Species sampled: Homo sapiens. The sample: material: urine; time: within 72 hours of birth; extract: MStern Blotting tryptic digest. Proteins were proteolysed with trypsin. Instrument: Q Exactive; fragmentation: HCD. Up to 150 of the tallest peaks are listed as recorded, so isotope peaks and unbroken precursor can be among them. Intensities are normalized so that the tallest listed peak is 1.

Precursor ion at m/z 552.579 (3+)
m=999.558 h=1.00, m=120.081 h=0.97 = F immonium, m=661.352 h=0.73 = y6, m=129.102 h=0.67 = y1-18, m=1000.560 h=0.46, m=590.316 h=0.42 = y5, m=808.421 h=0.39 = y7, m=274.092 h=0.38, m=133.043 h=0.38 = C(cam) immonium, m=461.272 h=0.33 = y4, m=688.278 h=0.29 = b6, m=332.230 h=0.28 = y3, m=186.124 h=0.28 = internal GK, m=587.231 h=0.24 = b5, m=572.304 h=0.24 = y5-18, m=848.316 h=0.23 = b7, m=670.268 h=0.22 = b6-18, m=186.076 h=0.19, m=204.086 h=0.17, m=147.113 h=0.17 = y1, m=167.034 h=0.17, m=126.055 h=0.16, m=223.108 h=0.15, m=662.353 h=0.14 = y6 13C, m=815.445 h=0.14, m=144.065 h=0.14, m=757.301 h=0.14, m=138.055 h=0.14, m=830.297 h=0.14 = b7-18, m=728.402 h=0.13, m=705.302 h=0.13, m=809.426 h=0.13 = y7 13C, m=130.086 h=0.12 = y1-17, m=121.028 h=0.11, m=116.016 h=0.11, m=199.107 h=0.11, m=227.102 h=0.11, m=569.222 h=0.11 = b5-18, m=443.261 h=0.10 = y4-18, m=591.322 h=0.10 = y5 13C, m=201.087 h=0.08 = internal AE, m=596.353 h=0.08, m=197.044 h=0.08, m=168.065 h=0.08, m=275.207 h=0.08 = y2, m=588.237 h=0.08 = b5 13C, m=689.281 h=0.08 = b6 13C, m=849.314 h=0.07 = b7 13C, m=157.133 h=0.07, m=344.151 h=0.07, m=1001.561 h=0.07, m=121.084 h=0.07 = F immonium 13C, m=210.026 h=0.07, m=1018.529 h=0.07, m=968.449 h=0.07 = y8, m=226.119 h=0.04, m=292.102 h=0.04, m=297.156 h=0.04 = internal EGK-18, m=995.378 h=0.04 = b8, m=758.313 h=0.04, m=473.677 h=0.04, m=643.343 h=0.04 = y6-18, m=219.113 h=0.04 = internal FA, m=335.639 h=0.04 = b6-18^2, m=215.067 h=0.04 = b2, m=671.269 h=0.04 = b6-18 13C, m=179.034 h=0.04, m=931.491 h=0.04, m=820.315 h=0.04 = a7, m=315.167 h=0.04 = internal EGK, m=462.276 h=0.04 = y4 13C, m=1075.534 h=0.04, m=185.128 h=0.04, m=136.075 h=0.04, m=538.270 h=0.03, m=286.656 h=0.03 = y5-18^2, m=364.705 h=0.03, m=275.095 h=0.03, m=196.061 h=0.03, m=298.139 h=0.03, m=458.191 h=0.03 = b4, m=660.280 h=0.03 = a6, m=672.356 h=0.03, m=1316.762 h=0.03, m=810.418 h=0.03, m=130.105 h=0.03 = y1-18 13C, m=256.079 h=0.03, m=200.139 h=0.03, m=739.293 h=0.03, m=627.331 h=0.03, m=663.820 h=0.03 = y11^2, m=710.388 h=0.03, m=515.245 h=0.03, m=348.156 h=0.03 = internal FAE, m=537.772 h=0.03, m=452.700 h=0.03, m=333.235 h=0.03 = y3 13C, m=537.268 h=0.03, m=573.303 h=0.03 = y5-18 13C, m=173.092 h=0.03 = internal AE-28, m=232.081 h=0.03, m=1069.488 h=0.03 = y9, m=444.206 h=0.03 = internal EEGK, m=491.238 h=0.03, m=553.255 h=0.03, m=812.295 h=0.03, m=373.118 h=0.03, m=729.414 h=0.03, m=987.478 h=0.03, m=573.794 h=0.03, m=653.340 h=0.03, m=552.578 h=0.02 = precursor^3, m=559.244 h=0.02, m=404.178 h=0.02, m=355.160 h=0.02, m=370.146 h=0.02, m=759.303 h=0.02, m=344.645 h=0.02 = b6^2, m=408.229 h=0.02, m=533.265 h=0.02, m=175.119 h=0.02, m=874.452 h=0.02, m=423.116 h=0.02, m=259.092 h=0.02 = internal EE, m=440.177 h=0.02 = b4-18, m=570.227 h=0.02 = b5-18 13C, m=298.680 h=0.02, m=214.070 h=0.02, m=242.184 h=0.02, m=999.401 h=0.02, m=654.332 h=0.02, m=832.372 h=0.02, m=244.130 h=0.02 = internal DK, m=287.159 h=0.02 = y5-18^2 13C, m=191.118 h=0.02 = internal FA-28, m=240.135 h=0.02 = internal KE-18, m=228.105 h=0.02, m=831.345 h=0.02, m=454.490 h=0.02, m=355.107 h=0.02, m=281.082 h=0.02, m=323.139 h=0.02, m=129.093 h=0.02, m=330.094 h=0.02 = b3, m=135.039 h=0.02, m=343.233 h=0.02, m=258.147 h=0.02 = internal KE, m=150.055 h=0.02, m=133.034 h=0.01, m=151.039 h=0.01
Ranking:
* [+27.9949]-ADDKETC[+57.0215]FAEEGKK: 90%
Mods: formylation on the N-terminus and carbamidomethylation on C7
Bond coverage: 12 of 13
Species: Homo sapiens
Neutral mass: 1654.715 Da
Order not shown by the fragments: A1-D2